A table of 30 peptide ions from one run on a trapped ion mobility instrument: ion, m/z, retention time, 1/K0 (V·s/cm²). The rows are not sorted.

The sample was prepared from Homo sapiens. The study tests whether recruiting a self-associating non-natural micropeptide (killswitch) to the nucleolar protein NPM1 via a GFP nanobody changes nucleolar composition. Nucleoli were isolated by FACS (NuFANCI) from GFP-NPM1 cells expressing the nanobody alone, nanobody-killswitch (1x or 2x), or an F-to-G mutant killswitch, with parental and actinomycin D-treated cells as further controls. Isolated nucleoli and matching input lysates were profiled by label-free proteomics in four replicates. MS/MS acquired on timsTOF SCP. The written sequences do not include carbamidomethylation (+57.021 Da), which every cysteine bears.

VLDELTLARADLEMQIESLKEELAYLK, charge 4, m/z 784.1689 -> 1/K0 0.995, RT 63.0 min
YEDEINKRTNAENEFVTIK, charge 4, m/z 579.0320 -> 1/K0 0.841, RT 28.2 min
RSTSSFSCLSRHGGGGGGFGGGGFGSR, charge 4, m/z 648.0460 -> 1/K0 0.864, RT 24.5 min
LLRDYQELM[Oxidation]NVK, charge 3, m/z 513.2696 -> 1/K0 0.773, RT 33.8 min
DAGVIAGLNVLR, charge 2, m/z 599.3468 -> 1/K0 0.959, RT 45.1 min
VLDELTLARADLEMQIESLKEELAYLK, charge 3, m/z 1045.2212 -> 1/K0 1.251, RT 63.0 min
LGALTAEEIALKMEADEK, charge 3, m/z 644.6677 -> 1/K0 0.935, RT 43.7 min
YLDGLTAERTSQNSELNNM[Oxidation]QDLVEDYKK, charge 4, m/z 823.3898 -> 1/K0 1.015, RT 42.3 min
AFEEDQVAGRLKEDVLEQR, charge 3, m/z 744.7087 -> 1/K0 0.988, RT 36.5 min
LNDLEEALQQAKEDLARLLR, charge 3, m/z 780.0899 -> 1/K0 1.023, RT 62.8 min
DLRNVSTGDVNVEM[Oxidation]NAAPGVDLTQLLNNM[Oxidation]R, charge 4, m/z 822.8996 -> 1/K0 1.029, RT 48.7 min
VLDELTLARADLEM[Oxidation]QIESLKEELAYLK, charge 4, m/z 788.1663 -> 1/K0 0.988, RT 62.8 min
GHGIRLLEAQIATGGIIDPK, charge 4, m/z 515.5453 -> 1/K0 0.841, RT 41.4 min
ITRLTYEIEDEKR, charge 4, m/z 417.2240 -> 1/K0 0.739, RT 23.1 min
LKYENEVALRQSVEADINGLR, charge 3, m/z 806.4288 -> 1/K0 0.950, RT 39.7 min
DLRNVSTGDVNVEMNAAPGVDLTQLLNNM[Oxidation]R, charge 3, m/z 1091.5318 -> 1/K0 1.064, RT 52.1 min
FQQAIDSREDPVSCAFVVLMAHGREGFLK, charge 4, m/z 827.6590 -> 1/K0 1.038, RT 54.5 min
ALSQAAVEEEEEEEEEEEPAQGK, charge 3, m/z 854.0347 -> 1/K0 1.066, RT 26.7 min
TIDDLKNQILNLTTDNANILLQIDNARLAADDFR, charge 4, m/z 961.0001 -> 1/K0 1.108, RT 62.2 min
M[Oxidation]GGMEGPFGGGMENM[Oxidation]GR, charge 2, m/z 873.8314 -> 1/K0 1.049, RT 26.8 min
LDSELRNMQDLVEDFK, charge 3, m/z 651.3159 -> 1/K0 0.836, RT 48.6 min
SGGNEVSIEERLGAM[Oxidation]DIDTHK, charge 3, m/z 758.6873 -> 1/K0 0.954, RT 29.0 min
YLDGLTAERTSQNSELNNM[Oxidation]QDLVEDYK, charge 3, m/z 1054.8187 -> 1/K0 1.042, RT 45.3 min
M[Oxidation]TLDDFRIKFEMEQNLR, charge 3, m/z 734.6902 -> 1/K0 0.948, RT 42.2 min
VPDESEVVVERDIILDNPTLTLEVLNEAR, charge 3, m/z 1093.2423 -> 1/K0 1.100, RT 59.3 min
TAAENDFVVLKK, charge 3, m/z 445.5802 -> 1/K0 0.712, RT 27.0 min
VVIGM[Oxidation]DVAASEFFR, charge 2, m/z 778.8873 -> 1/K0 1.021, RT 44.7 min
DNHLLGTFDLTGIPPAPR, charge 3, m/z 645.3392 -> 1/K0 0.845, RT 48.7 min
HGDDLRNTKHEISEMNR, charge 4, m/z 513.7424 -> 1/K0 0.805, RT 15.2 min
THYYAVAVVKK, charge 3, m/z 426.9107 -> 1/K0 0.722, RT 17.6 min